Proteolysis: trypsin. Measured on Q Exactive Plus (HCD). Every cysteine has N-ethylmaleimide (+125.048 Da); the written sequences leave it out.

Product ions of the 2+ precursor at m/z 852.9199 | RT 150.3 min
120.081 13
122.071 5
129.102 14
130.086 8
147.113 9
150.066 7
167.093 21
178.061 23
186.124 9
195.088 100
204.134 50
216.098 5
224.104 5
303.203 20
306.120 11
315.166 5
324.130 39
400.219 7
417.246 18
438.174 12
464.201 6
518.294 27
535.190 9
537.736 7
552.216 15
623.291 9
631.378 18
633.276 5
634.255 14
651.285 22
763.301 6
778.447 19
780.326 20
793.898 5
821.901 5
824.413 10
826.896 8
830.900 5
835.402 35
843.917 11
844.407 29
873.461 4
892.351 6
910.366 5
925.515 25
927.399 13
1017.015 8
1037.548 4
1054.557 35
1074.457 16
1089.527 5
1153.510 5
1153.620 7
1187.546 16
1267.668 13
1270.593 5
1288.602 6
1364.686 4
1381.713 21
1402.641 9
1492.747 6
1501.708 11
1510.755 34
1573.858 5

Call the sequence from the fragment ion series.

A neutral mass of 1703.825 Da follows from the precursor at m/z 852.9199 with charge 2+.

y-ion series, C-terminus onward, starting at 19.018 (water plus a proton):
y1 147.113: +128.095 = K
y2 204.134: +57.021 = G
y3 303.203: +99.069 = V
y4 417.246: +114.043 = N
y5 518.294: +101.048 = T
y6 631.378: +113.084 = L/I
y7 778.447: +147.069 = F
y8 925.515: +147.068 = F
y9 1054.557: +129.042 = E
y10 1153.620: +99.063 = V
y11 1267.668: +114.048 = N
y12 1381.713: +114.045 = N
y13 1510.755: +129.042 = E
MH+ exceeds the last y ion by 194.08, corresponding to perhaps G + H (order unknown)

b-ion ladder, read starting at the N-terminus, from a single proton (1.007):
b2 195.088: +194.081 = perhaps G + H (order unknown)
b3 324.130: +129.042 = E
b4 438.174: +114.044 = N
b5 552.216: +114.042 = N
b6 651.285: +99.069 = V
b7 780.326: +129.041 = E
b8 927.399: +147.073 = F
b9 1074.457: +147.058 = F
b10 1187.546: +113.089 = L/I
b11 1288.602: +101.056 = T
b12 1402.641: +114.039 = N
b13 1501.708: +99.067 = V
How far from the last b ion to MH+ minus water? 185.11 = perhaps G + K (order unknown)

Partial sequence: [gap 194.081]ENNVEFFLTNVGK. L = Leu or Ile.

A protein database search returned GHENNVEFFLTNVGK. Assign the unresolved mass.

194.081 = GH (calculated 194.080)
The whole peptide comes to 1703.827 Da, against 1703.825 measured.

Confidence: 0.99
Annotated peaks:
120.081 imm. F
129.102 y1-H2O
130.086 y1-NH3
147.113 y1
167.093 a2
186.124 y2-H2O
195.088 b2
204.134 y2
216.098 int(TN)
303.203 y3
306.120 b3-H2O
315.166 int(TNV)
324.130 b3
400.219 y4-NH3
417.246 y4
438.174 b4
464.201 b8(2+)
518.294 y5
535.190 b5-NH3
537.736 b9(2+)
552.216 b5
623.291 a6
631.378 y6
633.276 b6-H2O
634.255 b6-NH3
651.285 b6
763.301 b7-NH3
778.447 y7
780.326 b7
824.413 y14(2+)
843.917 precursor-H2O(2+)
844.407 precursor-NH3(2+)
910.366 b8-NH3
925.515 y8
927.399 b8
1054.557 y9
1074.457 b9
1153.620 y10
1187.546 b10
1267.668 y11
1270.593 b11-H2O
1288.602 b11
1364.686 y12-NH3
1381.713 y12
1402.641 b12
1492.747 y13-H2O
1501.708 b13
1510.755 y13